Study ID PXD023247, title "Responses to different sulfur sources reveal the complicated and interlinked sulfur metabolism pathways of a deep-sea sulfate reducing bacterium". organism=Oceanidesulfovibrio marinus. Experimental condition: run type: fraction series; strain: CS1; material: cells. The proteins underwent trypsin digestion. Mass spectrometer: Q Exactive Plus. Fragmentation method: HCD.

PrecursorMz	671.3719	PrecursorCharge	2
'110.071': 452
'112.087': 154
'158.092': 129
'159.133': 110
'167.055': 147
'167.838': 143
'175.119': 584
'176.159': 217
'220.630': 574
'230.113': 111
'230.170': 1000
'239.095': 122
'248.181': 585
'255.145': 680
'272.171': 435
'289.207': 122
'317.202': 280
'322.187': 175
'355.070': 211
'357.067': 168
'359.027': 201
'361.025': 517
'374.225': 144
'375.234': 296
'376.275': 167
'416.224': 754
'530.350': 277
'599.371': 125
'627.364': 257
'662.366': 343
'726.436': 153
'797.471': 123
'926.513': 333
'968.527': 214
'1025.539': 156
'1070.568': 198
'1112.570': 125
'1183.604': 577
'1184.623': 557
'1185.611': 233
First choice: (+229.16)-SGPGVVAEGSPR
Probability correct: 0.99
Modifications: a TMT 6/10/11-plex tag on the N-terminus
Monoisotopic mass: 1340.7251 Da
Precursor error: +3.1 ppm
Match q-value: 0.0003
Order not fixed by the main ion series: P3-V5, G9-S10
Peaks accounted for:
175.119: y1+
272.171: y2+
416.224: y4+
1025.539: y11+
317.202: b1+
374.225: b2+
627.364: b5+
726.436: b6+
797.471: b7+
926.513: b8+
1070.568: b10+
158.092: y1-NH3+
255.145: y2-NH3+
289.207: a1+
599.371: a5+
662.366: precursor-H2O++
112.087: Imm-R-NH3
230.170: cleaved tag